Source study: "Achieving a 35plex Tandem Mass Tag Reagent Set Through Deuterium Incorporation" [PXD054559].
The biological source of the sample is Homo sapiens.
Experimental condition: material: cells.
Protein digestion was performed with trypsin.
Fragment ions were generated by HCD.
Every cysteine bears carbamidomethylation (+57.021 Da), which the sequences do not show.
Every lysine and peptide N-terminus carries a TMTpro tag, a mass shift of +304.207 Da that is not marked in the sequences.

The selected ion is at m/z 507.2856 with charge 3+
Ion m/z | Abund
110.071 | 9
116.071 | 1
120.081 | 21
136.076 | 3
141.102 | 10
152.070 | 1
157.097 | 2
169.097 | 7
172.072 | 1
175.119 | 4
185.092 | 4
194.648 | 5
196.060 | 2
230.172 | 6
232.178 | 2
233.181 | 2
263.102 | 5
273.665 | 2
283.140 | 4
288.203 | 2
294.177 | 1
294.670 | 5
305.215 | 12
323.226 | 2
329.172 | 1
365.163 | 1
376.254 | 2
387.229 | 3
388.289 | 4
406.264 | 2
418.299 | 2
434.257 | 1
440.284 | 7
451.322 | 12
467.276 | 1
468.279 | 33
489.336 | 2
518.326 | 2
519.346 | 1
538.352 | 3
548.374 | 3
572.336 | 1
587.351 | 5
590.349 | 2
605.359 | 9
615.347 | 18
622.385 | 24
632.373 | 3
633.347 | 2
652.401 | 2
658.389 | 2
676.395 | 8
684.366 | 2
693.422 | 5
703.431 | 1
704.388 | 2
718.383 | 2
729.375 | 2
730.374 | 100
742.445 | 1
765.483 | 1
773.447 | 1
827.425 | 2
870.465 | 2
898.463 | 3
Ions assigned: imm(F) 120.08; imm(Y) 136.08; internal PA-CO 141.10; internal PA 169.10; internal NG 172.07; internal FD 263.10; internal PAN 283.14; tag ion 305.22; y5-NH3++ 387.23; a1 440.28; y1 451.32; b1 468.28; a2 587.35; y3-NH3 605.36; b2 615.35; y3 622.39; y4-NH3 676.40; y4 693.42; b3 730.37; y5-NH3 773.45; b4 827.43; a5 870.47; b5 898.46
Peptide candidates:
1. YFDPANGK | 0.99
Calculated monoisotopic mass: 1518.8328 Da
Backbone bonds with an ion: 6 of 7
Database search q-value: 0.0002
Precursor neutral mass: 1518.835 Da
Residues whose order the peaks leave open: N6-G7